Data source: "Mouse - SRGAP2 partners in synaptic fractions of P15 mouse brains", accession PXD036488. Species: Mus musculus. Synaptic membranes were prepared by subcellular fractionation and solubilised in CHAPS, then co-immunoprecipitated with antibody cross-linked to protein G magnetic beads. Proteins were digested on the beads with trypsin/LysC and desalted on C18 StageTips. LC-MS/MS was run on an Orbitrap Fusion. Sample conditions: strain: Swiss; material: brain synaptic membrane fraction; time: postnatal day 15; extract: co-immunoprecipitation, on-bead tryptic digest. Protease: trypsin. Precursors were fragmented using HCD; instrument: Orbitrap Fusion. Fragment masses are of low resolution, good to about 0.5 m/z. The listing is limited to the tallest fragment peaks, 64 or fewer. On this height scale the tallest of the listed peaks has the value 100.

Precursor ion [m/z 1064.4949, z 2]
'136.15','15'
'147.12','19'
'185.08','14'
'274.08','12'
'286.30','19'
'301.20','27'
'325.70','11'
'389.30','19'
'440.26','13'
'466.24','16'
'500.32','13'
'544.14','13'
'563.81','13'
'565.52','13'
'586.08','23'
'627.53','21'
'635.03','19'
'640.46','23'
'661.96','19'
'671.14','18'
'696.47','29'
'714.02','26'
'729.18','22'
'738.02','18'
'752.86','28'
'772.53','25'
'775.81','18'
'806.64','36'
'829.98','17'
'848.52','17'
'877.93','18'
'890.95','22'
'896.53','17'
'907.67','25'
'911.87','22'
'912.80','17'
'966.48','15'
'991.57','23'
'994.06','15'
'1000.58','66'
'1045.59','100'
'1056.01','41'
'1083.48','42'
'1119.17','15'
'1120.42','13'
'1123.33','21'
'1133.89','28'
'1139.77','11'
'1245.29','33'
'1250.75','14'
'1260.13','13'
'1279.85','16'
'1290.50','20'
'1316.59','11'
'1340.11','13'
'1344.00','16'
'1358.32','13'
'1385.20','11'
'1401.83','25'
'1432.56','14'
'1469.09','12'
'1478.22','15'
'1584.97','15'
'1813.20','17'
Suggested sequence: REEEPEVVDSFDTERYK (99%)
Mods: none; Monoisotopic mass: 2126.9756 Da; Error: -0.2 ppm; Intensity explained: 24%; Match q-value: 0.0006; From protein: Large ribosomal subunit protein mL55 (Mrpl55, Q9CZ83); Residues: 103-119; Order taken from the database: R1-E2, P5-D9, F11-D12, T13-E14, R15-Y16
Ions assigned: 136.15 imm. Y; 147.12 y1; 286.30 b2; 466.24 y3; 544.14 b4; 586.08 b10++; 696.47 y5; 991.57 b16++; 1045.59 y8; 1083.48 b9; 1432.56 b12; 1584.97 y13